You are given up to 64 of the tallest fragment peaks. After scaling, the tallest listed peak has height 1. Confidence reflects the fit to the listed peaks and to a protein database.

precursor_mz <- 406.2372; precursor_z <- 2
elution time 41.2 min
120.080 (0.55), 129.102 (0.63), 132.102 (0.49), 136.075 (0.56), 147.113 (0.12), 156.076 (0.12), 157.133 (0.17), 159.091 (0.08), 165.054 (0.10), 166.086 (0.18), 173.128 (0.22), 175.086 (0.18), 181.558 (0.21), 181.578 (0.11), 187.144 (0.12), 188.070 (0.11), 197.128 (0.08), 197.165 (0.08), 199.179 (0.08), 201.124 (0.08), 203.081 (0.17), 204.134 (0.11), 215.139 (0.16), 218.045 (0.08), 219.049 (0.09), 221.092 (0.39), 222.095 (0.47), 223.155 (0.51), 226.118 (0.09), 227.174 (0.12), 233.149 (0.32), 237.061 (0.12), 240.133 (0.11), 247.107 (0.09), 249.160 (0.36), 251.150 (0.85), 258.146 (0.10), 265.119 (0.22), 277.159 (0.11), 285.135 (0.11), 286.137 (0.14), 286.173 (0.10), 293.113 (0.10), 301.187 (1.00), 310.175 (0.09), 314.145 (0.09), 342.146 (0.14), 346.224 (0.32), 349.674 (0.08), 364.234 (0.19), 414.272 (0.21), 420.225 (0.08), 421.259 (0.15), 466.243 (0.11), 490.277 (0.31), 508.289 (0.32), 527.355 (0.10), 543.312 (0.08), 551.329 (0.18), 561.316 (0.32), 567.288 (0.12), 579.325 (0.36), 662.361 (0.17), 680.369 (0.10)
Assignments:
m/z 251.150: b(2)
m/z 223.155: a(2)
m/z 132.102: y(1)
m/z 579.325: b(6)
m/z 508.289: b(5)
m/z 346.224: b(3)-18
m/z 233.149: y(2)
m/z 490.277: b(5)-18
m/z 364.234: b(3)
m/z 551.329: a(6)
m/z 662.361: b(7)-18
m/z 215.139: y(2)-18
m/z 421.259: b(4)
m/z 240.133: int IGS-18
m/z 286.173: y(3)-18
m/z 258.146: int IGS
m/z 680.369: b(7)
m/z 543.312: y(6)-18
Candidate peptides:
- HLIGSATL 0.98
PTMs: none; Chemical formula: C36H62N10O11; Mass error: -0.1 ppm; Intensity explained: 35%; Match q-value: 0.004; Protein: ATP synthase F(0) complex subunit a (MT-ATP6, P00846); Protein's organism: Homo sapiens; Residues the ladder does not order: H1-L2

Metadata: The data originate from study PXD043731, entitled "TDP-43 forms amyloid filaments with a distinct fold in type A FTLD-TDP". Organism(s): Homo sapiens. Protease: chymotrypsin. Spectra from Orbitrap Eclipse, fragmentation method HCD.